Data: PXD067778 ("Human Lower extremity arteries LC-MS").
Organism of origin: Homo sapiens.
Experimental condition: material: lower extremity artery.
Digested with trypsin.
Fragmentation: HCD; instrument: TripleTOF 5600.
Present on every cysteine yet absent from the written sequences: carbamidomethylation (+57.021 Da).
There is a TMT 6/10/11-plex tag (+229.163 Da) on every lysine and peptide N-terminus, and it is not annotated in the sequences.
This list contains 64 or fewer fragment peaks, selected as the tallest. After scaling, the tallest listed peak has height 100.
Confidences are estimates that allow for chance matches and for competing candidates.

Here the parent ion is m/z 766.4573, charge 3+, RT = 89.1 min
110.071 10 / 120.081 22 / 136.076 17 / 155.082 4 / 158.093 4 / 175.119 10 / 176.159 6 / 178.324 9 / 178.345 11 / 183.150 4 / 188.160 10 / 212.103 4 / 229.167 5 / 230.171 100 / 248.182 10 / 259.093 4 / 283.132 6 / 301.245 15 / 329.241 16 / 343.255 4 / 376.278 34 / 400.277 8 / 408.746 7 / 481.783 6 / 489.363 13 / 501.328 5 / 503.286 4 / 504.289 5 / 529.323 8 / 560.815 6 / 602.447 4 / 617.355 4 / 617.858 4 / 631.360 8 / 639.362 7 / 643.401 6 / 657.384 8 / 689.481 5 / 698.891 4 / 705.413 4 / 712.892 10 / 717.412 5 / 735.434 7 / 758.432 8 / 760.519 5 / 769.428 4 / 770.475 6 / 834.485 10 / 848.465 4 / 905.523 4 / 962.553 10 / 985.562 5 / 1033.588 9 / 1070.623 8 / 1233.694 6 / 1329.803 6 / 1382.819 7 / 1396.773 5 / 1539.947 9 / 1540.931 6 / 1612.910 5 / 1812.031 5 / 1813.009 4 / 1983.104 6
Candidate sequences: no peptide assigned
Observed mass: 2296.350 Da